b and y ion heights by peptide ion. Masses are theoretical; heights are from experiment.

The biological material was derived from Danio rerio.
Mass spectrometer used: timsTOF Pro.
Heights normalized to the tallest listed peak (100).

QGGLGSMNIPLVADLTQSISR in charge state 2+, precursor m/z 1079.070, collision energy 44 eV
243.1088	18	b3
262.1510	100	y2
356.1928	63	b4
375.2350	72	y3
413.2143	54	b5
462.2671	43	y4
500.2463	96	b6
590.3256	15	y5
631.2868	51	b7
691.3734	16	y6
745.3298	69	b8
804.4574	16	y7
858.4138	63	b9
919.4843	13	y8
955.4666	46	b10
990.5214	33	y9
1089.5898	21	y10
1167.6190	60	b12
1202.6740	46	y11
1299.7267	39	y12

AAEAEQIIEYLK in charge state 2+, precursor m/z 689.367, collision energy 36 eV
260.1969	69	y2
272.1241	91	b3
343.1612	98	b4
423.2602	88	y3
472.2038	57	b5
552.3028	39	y4
600.2624	34	b6
665.3868	34	y5
713.3464	100	b7
778.4709	69	y6
826.4305	13	b8
906.5295	36	y7
955.4731	34	b9
1035.5721	54	y8
1106.6093	13	y9
1235.6519	79	y10

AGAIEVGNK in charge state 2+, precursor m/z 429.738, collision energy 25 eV
261.1557	33	y2
318.1772	15	y3
417.2456	29	y4
546.2882	100	y5
659.3723	29	y6
730.4094	7	y7
787.4308	54	y8

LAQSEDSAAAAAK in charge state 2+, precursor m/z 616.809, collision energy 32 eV
289.1870	48	y3
313.1870	50	b3
360.2242	61	y4
400.2191	53	b4
431.2613	54	y5
502.2984	83	y6
529.2617	28	b5
589.3304	69	y7
644.2886	18	b6
704.3574	100	y8
802.3577	22	b8
833.4000	22	y9
873.3948	16	b9
920.4319	88	y10
1048.4906	9	y11
1119.5277	18	y12

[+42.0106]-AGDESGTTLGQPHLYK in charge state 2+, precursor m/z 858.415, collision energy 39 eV
286.1034	42	b3
310.1761	23	y2
415.1460	100	b4
423.2602	18	y3
502.1780	29	b5
559.1995	35	b6
560.3191	72	y4
657.3719	33	y5
660.2471	30	b7
761.2948	25	b8
785.4305	49	y6
842.4519	25	y7
874.3788	8	b9
955.5359	14	y8
1056.5836	6	y9
1157.6313	14	y10
1214.6528	14	y11
1301.6848	32	y12
1406.6547	7	b14

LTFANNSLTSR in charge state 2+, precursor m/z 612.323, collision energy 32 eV
215.1390	14	b2
262.1510	33	y2
362.2074	5	b3
363.1987	18	y3
433.2445	40	b4
476.2827	31	y4
547.2875	24	b5
563.3148	100	y5
661.3304	17	b6
677.3577	54	y6
748.3624	15	b7
791.4006	94	y7
862.4377	61	y8
1009.5061	44	y9
1110.5538	6	y10

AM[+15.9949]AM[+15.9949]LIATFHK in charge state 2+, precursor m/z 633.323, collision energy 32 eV
284.1717	47	y2
290.1169	77	b3
431.2401	53	y3
437.1523	53	b4
532.2878	74	y4
550.2364	18	b5
603.3250	100	y5
663.3204	52	b6
716.4090	69	y6
734.3575	25	b7
829.4930	48	y7
976.5284	36	y8
1047.5656	14	y9

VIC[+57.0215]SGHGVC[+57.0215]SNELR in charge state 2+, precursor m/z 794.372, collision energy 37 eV
288.2030	43	y2
373.1904	61	b3
460.2224	37	b4
517.2439	66	b5
531.2885	16	y4
618.3206	81	y5
654.3028	61	b6
711.3243	39	b7
778.3512	100	y6
810.3927	93	b8
877.4196	39	y7
934.4411	94	y8
970.4233	31	b9
1071.5000	61	y9
1128.5215	43	y10
1215.5535	19	y11
1375.5841	16	y12

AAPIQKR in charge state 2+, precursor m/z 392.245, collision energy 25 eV
240.1343	13	b3
303.2139	8	y2
431.2725	100	y3
544.3566	89	y4
641.4093	80	y5
712.4464	6	y6

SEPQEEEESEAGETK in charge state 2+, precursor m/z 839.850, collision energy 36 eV
434.2245	74	y4
505.2617	75	y5
571.2358	68	b5
634.3043	62	y6
700.2784	82	b6
721.3363	71	y7
958.3636	14	b8
1045.3956	14	b9
1108.4641	100	y10
1237.5066	14	y11
1245.4753	55	b11